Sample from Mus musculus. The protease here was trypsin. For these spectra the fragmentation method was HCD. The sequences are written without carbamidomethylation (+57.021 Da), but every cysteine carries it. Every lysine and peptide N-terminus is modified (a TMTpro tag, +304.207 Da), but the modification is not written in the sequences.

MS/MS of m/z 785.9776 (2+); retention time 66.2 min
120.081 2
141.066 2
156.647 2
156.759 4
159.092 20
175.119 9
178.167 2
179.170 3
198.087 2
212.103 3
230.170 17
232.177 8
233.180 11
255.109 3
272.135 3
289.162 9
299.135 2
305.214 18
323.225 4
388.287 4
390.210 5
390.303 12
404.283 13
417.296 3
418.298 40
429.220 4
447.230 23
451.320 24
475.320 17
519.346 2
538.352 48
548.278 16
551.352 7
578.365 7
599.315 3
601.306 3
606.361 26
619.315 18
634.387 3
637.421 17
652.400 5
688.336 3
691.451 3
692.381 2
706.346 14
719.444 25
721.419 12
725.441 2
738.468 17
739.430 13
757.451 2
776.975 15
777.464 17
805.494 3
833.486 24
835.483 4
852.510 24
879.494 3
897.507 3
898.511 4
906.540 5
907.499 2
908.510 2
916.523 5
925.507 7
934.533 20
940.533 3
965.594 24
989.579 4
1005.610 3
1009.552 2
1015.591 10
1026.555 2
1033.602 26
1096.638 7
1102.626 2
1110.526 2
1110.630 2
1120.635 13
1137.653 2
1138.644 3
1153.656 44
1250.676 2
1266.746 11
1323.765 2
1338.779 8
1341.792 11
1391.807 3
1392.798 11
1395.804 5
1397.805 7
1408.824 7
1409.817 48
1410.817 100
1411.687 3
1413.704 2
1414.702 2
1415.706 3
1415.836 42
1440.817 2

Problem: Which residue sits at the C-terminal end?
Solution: K, lysine.

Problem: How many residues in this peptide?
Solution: 9 residues long.

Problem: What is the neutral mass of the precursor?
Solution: A neutral mass of 1569.941 Da follows from (m/z − 1.00728) × 2.

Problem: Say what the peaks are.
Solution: y1 (451.320), y2 (538.352), y3 (637.421), y4 (738.468), y5 (852.510), y6 (965.594), y7 (1096.638), y8 (1153.656), b1 (418.298), b2 (475.320), b3 (606.361), b4 (719.444), b5 (833.486), b6 (934.533), b7 (1033.602), b8 (1120.635), y5-NH3 (835.483), b6-H2O (916.523), b7-H2O (1015.591), b8-H2O (1102.626), a1 (390.303), a3 (578.365), a4 (691.451), a5 (805.494), a6 (906.540), a7 (1005.610), parent-H2O++ (776.975), parent-NH3++ (777.464), intact tag (305.214)

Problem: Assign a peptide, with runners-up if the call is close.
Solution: {"LGMLNTVSK": "99%"}